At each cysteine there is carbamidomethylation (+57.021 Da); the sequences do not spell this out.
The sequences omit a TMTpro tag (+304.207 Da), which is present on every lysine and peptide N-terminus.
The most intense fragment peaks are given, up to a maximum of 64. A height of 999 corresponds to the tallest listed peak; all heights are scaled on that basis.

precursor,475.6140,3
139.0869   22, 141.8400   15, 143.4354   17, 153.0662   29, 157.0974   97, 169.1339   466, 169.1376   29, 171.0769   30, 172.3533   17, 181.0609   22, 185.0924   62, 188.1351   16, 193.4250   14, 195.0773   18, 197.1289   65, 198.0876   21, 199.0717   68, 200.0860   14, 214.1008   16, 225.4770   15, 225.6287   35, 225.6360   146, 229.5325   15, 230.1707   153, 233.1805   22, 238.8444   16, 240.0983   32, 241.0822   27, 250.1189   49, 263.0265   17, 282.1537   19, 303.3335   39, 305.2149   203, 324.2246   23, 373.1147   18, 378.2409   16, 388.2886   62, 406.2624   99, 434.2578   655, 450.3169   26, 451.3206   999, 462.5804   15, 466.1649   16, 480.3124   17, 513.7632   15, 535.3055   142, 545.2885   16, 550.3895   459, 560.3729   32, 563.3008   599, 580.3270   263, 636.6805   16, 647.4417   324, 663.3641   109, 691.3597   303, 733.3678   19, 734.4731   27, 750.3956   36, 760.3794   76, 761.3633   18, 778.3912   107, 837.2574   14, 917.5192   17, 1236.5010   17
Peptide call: EEQSPVK (very high)
Elemental formula: C50[13C]14H107N11[15N]4O20
Explained intensity: 77%
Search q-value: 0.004
Taxon: Rattus norvegicus
Observed mass: 1423.820 Da
Residues whose order the peaks leave open: none
Annotated peaks:
139.0869   22 [n/a], 141.8400   15 [n/a], 143.4354   17 [n/a], 153.0662   29 [n/a], 157.0974   97 [int SP-CO], 169.1339   466 [int PV-CO], 169.1376   29 [n/a], 171.0769   30 [n/a], 172.3533   17 [n/a], 181.0609   22 [n/a], 185.0924   62 [int SP], 188.1351   16 [n/a], 193.4250   14 [n/a], 195.0773   18 [n/a], 197.1289   65 [int PV], 198.0876   21 [n/a], 199.0717   68 [n/a], 200.0860   14 [n/a], 214.1008   16 [n/a], 225.4770   15 [n/a], 225.6287   35 [n/a], 225.6360   146 [n/a], 229.5325   15 [n/a], 230.1707   153 [n/a], 233.1805   22 [n/a], 238.8444   16 [n/a], 240.0983   32 [n/a], 241.0822   27 [n/a], 250.1189   49 [n/a], 263.0265   17 [n/a], 282.1537   19 [n/a], 303.3335   39 [n/a], 305.2149   203 [whole tag], 324.2246   23 [y3(2+)], 373.1147   18 [n/a], 378.2409   16 [n/a], 388.2886   62 [n/a], 406.2624   99 [a1], 434.2578   655 [b1], 450.3169   26 [n/a], 451.3206   999 [y1], 462.5804   15 [n/a], 466.1649   16 [n/a], 480.3124   17 [n/a], 513.7632   15 [n/a], 535.3055   142 [a2], 545.2885   16 [b2-H2O], 550.3895   459 [y2], 560.3729   32 [n/a], 563.3008   599 [b2], 580.3270   263 [n/a], 636.6805   16 [n/a], 647.4417   324 [y3], 663.3641   109 [a3], 691.3597   303 [b3], 733.3678   19 [n/a], 734.4731   27 [y4], 750.3956   36 [a4], 760.3794   76 [b4-H2O], 761.3633   18 [b4-NH3], 778.3912   107 [b4], 837.2574   14 [n/a], 917.5192   17 [n/a], 1236.5010   17 [n/a]

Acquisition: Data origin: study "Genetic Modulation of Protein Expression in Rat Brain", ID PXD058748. This sample is of Rattus norvegicus origin. Experimental condition: material: whole brain. The peptides result from digestion with trypsin. Acquired on Orbitrap Fusion with HCD.